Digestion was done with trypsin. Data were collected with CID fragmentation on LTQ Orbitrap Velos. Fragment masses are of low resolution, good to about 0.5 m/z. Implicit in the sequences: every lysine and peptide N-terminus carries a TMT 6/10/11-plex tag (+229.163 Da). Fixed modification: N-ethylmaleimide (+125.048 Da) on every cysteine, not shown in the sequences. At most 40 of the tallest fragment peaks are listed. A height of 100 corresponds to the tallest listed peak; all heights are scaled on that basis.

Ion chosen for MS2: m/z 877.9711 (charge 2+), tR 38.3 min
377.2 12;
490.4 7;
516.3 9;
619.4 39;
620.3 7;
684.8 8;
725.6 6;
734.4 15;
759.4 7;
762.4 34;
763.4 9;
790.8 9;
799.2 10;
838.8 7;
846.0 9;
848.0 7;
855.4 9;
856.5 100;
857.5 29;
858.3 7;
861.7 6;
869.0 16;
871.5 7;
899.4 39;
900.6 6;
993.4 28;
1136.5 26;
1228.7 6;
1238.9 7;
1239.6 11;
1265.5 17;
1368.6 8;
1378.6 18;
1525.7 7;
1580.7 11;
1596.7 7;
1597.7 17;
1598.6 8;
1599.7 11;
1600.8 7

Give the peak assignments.
b(1) = 377.2 | b(2) = 490.4 | y(4) = 516.3 | b(3) = 619.4 | b(3) iso1 = 620.3 | b(10)²⁺ = 684.8 | a(4) or b(11)²⁺ = 734.4 | y(7) = 759.4 | b(4) = 762.4 | b(4) iso1 = 763.4 | b(12)²⁺ = 790.8 | y(8) = 856.5 | y(8) iso1 = 857.5 | prec-H2O²⁺ = 869.0 | a(5) = 871.5 | b(5) = 899.4 | b(5) iso1 = 900.6 | y(9) = 993.4 | y(10) = 1136.5 | b(9) = 1239.6 | y(11) = 1265.5 | b(10) = 1368.6 | y(12) = 1378.6 | b(12) = 1580.7

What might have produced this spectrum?
1. FLEE[Methyl]HPGGEEVLR 90%